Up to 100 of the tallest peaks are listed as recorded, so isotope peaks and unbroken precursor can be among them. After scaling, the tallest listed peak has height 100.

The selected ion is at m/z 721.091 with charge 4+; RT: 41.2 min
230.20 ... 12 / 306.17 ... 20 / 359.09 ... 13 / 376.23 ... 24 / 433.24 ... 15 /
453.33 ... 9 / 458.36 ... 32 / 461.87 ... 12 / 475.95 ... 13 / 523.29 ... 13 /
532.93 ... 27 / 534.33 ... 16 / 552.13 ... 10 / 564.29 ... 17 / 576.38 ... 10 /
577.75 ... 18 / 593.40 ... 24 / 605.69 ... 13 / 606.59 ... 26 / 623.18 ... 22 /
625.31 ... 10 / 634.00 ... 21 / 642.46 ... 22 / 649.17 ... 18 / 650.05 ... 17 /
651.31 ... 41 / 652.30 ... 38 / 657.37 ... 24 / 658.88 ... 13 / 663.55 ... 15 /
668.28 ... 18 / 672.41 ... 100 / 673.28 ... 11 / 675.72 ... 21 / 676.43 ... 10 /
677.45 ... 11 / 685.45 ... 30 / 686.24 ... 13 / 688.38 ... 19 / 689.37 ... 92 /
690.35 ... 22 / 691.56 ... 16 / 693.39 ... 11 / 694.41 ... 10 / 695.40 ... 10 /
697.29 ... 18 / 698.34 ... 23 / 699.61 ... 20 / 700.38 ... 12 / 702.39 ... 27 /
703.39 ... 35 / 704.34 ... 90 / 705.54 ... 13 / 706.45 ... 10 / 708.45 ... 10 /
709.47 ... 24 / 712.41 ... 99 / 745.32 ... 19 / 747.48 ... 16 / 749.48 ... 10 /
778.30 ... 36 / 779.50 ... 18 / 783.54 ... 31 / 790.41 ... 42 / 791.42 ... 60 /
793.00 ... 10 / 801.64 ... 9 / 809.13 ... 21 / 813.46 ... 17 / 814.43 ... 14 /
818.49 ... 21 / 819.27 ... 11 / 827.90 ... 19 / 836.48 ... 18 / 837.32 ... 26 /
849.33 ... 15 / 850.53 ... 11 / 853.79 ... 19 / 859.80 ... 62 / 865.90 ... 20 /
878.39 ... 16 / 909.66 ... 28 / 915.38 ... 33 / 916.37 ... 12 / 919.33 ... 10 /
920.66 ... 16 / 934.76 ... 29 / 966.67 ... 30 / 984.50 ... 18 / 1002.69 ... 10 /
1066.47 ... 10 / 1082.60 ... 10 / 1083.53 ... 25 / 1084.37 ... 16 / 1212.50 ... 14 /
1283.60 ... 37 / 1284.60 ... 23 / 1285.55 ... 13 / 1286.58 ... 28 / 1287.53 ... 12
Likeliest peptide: [TMT6plex]-VLAENGHNSDC[Carbamidomethyl]ASSPVVHEDVEMR (99%)
Modifications: a TMT 6/10/11-plex tag on the N-terminus and carbamidomethylation on C11; Elemental formula: C115[13C]4H190N35[15N]O43S2; Calculated mass: 2880.3333 Da; Share of listed intensity explained: 25%; Taxon: Homo sapiens; Observed mass: 2880.335 Da; Residues whose order the peaks leave open: V1-A3, N5-G6, C11-A12, P15-V16, V21-E22, M23-R24
Peak identities: 859.80 -> b22 3+, 790.41 -> y21 3+, 778.30 -> y6, 915.38 -> y7, 458.36 -> y7 2+, 783.54 -> b20 3+, 966.67 -> y17 2+, 934.76 -> b16 2+, 909.66 -> y16 2+, 532.93 -> b8 2+, 642.46 -> b4, 634.00 -> b10 2+, 306.17 -> y2, 865.90 -> y15 2+, 836.48 -> b14 2+, 779.50 -> y6 isotope, 649.17 -> y5, 813.46 -> b6, 534.33 -> y4, 475.95 -> b7 2+, 916.37 -> y7 isotope, 749.48 -> b12 2+, 576.38 -> b9 2+, 793.00 -> b13 2+

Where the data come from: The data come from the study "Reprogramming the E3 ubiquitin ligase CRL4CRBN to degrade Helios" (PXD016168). The sample was obtained from Homo sapiens. The sample: run type: fraction series; strain: Jurkat; material: cells; health: T-cell acute lymphoblastic leukemia cell line; time: 4 hours; tmt channels: vehicle (DMSO) x3, ALV1 1 µM, ALV2 1 µM; fraction: 6. Cleavage enzyme: trypsin. Which instrument and fragmentation? Orbitrap Fusion Lumos and CID. Fragment tolerance: 0.5 m/z.